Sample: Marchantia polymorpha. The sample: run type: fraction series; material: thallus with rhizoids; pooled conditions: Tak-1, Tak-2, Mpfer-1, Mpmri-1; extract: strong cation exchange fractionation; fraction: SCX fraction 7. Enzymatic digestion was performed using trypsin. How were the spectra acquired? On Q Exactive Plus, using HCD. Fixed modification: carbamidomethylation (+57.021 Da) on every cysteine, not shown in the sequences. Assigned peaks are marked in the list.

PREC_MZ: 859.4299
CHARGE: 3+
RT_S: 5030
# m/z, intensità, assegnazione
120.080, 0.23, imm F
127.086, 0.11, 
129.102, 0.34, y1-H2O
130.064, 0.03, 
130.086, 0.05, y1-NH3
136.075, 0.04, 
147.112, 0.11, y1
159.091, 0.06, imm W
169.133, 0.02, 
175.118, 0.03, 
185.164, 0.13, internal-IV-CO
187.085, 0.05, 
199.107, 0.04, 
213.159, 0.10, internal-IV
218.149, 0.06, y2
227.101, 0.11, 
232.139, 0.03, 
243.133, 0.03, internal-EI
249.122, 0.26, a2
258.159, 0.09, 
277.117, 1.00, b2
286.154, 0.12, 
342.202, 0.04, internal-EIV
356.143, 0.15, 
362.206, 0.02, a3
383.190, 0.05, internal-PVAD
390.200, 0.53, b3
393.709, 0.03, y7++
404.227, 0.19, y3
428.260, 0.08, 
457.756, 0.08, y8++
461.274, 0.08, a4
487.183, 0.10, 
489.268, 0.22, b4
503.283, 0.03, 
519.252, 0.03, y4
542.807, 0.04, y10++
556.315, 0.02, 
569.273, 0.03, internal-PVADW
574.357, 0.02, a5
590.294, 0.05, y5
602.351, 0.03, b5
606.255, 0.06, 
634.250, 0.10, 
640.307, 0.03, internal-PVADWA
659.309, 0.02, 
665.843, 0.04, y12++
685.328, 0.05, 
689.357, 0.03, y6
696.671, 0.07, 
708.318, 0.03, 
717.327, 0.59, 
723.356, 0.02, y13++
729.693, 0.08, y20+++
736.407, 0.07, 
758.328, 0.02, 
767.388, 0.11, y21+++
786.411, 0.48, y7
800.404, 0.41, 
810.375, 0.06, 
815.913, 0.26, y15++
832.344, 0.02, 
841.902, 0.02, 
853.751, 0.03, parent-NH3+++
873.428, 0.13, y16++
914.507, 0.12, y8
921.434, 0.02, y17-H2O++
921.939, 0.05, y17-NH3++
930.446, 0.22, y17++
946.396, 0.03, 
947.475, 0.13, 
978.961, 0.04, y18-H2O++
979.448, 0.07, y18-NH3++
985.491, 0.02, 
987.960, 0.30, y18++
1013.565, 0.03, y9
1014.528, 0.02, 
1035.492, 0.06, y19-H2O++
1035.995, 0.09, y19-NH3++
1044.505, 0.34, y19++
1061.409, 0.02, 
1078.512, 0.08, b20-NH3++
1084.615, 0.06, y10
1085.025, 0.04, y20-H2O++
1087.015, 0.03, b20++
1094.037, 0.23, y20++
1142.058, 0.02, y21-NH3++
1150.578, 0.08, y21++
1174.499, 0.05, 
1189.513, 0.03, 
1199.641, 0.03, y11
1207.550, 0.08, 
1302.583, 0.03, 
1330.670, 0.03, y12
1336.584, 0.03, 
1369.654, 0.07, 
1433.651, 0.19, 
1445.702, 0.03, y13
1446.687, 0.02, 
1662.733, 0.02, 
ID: FEIVLDNN[Deamidated]GKDMDAVKPVADWAK [near certain]
Modifications: deamidation on N8
Elemental formula: C115H178N28O37S
Calculated mass: 2575.2628 Da
Precursor mass error: +2.0 ppm
Matched intensity: 68%